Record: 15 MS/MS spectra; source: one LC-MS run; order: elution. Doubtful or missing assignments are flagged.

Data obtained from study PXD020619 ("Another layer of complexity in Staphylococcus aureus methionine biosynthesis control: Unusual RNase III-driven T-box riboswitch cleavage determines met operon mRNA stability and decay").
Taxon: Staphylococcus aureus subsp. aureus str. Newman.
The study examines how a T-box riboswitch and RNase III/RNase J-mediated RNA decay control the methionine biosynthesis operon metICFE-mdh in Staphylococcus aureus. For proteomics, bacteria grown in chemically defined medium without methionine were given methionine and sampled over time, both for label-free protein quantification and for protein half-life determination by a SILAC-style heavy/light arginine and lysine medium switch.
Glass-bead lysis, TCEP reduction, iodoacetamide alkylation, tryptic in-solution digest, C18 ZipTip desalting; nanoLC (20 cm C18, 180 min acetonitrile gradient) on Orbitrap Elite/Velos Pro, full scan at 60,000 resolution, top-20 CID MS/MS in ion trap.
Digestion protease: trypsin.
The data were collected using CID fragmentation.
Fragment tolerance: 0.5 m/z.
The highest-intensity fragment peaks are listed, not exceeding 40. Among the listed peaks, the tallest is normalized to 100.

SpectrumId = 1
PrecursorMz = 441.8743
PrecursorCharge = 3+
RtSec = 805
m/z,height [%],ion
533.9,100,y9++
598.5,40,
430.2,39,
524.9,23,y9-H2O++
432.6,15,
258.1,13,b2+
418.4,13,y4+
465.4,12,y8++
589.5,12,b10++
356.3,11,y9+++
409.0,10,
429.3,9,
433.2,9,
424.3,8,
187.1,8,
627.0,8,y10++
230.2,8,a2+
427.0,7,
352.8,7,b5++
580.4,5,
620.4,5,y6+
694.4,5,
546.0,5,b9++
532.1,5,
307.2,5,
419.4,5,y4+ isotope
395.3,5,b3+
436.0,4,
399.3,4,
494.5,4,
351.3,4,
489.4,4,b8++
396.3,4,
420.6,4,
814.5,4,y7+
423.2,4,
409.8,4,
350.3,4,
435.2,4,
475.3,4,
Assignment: AWHDH(+57.02)SDAISK (favoured); or AWHD(+57.02)HSDAISK (outside chance)
Same sequence; the site is what is uncertain.
Observed mass: 1322.601 Da

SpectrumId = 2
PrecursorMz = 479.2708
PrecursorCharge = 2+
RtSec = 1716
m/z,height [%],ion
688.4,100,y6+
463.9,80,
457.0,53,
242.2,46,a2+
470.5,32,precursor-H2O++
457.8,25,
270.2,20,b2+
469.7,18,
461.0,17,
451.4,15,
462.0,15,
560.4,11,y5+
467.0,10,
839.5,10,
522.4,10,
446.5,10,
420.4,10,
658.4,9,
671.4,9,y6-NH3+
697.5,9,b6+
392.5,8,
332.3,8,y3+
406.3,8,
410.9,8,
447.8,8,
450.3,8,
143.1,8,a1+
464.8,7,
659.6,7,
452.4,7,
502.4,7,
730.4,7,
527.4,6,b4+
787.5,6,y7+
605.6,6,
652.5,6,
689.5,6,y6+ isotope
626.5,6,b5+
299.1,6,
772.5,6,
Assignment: (+57.02)-LVQEVANK (favoured)
Observed mass: 956.527 Da

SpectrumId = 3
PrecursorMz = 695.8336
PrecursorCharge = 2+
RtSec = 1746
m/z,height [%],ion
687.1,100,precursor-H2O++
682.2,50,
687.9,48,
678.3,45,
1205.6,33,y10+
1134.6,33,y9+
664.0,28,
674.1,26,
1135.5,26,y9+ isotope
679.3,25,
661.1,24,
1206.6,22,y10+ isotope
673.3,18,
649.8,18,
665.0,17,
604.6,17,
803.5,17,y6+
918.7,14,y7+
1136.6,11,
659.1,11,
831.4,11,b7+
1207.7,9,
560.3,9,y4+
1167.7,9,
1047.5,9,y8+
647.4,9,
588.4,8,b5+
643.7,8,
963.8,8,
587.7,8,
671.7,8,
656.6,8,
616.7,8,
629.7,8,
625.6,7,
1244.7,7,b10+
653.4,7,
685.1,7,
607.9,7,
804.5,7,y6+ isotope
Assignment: (+57.02)-KASEDNEWNLK (uncertain); or K(+57.02)ASEDNEWNLK (outside chance)
Same sequence; the site is what is uncertain.
Observed mass: 1389.653 Da

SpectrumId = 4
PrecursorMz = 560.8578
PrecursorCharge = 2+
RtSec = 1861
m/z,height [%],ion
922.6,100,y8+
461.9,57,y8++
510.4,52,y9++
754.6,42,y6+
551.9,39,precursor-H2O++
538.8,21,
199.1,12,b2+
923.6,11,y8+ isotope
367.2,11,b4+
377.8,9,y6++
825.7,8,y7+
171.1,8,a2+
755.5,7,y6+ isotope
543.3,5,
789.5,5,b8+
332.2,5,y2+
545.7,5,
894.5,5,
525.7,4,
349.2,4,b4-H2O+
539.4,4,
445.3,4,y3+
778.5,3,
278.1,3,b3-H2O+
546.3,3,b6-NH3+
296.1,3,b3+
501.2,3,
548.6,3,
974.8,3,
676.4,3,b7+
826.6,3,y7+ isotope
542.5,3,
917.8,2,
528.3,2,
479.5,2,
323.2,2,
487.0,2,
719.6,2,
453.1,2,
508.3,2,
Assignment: TPPAPVLLK(+57.02)K (favoured); or TPPAPVLLKK(+57.02) (outside chance)
Same sequence; the site is what is uncertain.
Observed mass: 1119.701 Da

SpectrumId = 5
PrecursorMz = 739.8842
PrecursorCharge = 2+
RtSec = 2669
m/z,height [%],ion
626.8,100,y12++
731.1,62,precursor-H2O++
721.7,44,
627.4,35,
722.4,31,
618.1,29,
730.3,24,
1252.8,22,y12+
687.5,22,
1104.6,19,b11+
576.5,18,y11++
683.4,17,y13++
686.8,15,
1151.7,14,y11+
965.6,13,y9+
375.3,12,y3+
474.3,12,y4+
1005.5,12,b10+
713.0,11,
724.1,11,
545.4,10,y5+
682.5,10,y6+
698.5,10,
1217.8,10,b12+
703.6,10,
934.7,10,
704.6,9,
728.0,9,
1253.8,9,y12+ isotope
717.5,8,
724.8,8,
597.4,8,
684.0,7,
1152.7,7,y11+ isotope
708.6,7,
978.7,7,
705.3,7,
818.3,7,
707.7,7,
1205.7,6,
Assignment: LLTGED(-18.01)GEHAVLSR (uncertain); or LLTGEDGE(-18.01)HAVLSR (uncertain)
Same sequence; the site is what is uncertain.
Observed mass: 1477.754 Da

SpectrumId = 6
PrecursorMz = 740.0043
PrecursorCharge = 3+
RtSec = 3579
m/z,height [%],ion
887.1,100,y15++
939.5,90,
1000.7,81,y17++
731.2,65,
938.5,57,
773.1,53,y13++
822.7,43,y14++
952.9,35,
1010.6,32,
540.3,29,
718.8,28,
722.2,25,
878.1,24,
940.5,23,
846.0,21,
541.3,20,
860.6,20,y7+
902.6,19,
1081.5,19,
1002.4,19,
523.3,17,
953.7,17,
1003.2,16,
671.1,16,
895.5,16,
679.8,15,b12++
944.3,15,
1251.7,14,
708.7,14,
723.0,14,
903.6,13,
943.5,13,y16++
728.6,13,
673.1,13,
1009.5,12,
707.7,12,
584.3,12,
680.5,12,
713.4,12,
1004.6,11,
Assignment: SMNIEVSNHM(+15.99)QALEDDQIK (uncertain)
Observed mass: 2216.991 Da

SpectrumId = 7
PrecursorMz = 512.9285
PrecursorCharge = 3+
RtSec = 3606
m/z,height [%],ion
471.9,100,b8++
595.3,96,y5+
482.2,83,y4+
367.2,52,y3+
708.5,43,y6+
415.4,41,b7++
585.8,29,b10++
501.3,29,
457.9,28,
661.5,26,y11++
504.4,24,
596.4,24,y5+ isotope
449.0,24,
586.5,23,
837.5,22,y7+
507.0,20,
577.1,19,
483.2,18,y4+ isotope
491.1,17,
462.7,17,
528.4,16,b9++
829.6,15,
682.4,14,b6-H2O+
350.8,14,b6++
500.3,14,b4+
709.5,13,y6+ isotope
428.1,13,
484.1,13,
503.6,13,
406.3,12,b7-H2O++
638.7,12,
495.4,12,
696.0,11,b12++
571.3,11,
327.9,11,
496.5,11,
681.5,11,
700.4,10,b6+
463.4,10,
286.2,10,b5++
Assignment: SKHFAEELLN(+0.98)GYK (secure)
Bonds covered: 9 of 12 | Observed mass: 1535.764 Da

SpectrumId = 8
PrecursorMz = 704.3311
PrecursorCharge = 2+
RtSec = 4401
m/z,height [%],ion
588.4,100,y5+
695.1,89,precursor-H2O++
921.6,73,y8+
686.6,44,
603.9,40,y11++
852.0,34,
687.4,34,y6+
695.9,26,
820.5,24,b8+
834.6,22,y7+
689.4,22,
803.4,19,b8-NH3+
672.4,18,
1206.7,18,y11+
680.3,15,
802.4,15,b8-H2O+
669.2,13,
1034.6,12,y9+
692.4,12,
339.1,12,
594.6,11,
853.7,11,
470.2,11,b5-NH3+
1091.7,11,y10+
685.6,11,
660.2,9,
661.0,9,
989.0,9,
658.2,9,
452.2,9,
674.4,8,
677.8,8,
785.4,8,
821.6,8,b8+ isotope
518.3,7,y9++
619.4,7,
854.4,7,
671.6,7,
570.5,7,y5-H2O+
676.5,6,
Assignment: SNN(+0.98)GLSM(+15.99)VPWGTK (secure)
Bonds covered: 7 of 12 | Observed mass: 1406.648 Da

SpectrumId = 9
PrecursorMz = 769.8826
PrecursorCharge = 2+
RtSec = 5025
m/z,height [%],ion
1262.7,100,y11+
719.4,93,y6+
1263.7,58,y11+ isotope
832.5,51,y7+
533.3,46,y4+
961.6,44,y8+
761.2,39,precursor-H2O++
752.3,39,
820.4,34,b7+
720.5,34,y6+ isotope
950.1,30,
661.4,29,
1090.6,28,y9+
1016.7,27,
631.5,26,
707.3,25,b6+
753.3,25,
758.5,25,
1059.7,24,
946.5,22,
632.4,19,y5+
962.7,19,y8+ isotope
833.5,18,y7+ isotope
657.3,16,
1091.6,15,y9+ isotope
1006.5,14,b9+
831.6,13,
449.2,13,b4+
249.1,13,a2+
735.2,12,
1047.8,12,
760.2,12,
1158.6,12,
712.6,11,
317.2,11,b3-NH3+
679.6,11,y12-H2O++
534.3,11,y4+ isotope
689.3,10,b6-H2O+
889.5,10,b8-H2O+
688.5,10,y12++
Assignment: YLGDEEISVSE(+57.02)LK (outside chance); or YLGDEEISVSELK(+57.02) (outside chance)
Same sequence; the site is what is uncertain.
Observed mass: 1537.751 Da

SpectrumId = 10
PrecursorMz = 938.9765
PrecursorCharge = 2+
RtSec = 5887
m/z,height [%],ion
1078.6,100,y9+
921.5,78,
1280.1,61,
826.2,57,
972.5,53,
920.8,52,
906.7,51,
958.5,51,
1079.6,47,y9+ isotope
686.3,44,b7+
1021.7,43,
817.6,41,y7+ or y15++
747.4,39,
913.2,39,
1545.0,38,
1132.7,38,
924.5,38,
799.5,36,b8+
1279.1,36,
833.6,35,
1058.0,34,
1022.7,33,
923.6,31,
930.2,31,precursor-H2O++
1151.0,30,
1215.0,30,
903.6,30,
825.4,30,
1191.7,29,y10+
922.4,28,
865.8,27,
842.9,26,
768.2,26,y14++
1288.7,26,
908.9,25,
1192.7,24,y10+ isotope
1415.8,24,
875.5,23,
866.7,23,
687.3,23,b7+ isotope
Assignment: (+57.02)-DAVNTGAIFNNTNEVLK (outside chance)
Observed mass: 1875.938 Da

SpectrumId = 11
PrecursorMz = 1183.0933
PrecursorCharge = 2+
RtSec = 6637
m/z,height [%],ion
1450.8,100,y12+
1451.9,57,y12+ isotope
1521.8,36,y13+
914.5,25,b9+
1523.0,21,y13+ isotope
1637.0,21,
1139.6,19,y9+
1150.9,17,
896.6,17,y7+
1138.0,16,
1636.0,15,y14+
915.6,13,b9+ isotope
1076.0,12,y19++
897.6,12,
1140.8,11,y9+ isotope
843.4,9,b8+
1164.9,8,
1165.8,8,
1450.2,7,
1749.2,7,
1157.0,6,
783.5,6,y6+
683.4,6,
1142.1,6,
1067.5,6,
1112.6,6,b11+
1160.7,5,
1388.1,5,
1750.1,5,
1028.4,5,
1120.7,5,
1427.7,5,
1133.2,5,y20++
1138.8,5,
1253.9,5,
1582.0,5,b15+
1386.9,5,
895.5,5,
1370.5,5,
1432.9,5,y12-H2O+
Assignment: VDQGESLNAPTLNEIM(+15.99)LNVYK picked at isotope +1 (secure)
Bonds covered: 9 of 20 | Observed mass: 2364.172 Da (M+1 peak)

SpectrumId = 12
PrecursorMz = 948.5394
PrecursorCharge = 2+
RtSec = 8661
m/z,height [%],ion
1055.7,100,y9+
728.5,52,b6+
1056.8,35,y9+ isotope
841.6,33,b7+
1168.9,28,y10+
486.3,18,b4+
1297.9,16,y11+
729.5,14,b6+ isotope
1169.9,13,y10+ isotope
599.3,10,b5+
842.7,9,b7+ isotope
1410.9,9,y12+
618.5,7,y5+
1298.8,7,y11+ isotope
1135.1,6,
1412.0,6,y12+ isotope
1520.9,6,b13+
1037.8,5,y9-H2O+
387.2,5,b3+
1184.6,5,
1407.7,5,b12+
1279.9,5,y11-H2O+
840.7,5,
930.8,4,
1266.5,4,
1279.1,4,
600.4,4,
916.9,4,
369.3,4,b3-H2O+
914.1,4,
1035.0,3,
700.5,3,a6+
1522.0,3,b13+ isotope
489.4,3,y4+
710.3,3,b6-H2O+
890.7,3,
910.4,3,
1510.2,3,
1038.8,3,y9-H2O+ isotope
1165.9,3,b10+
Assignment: (+57.02)-ISEVLELPNLIEIQTK (favoured)
Observed mass: 1895.064 Da

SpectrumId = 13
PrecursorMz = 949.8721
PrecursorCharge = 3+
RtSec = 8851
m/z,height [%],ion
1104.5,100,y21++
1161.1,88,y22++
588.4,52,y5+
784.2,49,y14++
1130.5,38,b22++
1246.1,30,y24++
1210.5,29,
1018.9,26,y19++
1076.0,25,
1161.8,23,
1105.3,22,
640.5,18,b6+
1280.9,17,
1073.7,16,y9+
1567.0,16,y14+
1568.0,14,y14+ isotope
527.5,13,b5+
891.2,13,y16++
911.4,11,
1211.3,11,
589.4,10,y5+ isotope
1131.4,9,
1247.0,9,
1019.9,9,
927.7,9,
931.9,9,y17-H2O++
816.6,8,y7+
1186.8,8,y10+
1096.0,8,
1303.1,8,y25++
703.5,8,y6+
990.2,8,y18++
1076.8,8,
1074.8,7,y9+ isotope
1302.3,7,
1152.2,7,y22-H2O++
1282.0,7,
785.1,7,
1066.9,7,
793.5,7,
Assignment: DKLAVIGN(+0.98)GVVVDPVALLKELDGLNER (favoured); or DKLAVIGNGVVVDPVALLKELDGLNER picked at isotope +1 (outside chance)
A deamidated peptide is hard to tell from a heavier isotope of the unmodified one.
Observed mass: 2846.594 Da

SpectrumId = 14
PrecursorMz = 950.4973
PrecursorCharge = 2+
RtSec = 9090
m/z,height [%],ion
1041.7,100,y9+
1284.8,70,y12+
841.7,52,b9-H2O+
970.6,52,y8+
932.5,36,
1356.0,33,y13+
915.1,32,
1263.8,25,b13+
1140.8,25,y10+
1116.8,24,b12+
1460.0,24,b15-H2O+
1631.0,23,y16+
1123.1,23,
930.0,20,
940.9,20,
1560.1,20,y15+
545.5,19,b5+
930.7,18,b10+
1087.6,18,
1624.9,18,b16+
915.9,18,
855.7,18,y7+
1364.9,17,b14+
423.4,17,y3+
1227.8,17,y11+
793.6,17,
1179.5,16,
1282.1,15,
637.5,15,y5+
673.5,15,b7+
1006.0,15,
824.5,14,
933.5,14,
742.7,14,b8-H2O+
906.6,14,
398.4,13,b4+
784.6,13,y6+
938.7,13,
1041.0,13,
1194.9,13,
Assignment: (+57.02)-VLAGFAGSVADAFTLFEK (favoured)
Observed mass: 1898.980 Da

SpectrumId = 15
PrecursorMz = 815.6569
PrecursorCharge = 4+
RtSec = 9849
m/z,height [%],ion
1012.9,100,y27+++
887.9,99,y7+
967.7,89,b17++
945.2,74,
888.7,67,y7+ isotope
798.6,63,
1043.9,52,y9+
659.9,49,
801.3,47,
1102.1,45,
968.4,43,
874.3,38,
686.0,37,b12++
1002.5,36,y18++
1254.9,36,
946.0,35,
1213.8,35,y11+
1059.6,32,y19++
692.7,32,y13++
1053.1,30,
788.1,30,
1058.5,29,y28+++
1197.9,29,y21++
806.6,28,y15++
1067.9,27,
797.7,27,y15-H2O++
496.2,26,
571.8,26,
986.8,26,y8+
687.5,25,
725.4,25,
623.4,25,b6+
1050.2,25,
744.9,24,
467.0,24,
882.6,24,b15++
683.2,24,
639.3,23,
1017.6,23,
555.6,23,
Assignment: SHGDLIKDFEDIN(+0.98)YDLGIGLGVYDIHSPR (uncertain); or SHGDLIKDFEDINYDLGIGLGVYDIHSPR picked at isotope +1 (outside chance)
A deamidated peptide is hard to tell from a heavier isotope of the unmodified one.
Observed mass: 3258.598 Da